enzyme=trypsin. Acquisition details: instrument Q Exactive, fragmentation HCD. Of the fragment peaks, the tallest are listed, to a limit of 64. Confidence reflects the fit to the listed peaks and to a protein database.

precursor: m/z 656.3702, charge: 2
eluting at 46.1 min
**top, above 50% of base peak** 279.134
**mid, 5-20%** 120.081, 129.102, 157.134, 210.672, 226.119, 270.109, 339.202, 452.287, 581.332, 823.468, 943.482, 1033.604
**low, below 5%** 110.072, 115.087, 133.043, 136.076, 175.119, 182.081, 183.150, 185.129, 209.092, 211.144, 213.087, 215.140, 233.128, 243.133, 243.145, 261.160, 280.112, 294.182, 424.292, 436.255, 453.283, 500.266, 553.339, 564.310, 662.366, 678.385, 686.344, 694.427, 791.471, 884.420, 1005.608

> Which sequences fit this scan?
{"NKPQLLEPLPY": "95%"}

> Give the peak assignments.
136.076 -> Y immonium, 182.081 -> y1, 183.150 -> internal PL-CO, 211.144 -> internal PL, 215.140 -> internal LE-CO, 226.119 -> b2-NH3, 243.133 -> internal LE, 243.145 -> b2, 279.134 -> y2, 339.202 -> b6-NH3++, 452.287 -> internal PQLL, 564.310 -> b5-NH3, 581.332 -> internal PQLLE, 678.385 -> internal PQLLEP, 694.427 -> b6, 823.468 -> b7, 1005.608 -> a9, 1033.604 -> b9

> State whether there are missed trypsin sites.
Zero.

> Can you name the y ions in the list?
y1 and y2.

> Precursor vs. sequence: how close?
The calculated m/z comes out at 656.3690, for an error of +1.8 ppm.

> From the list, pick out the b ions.
b2, b6, b7 and b9.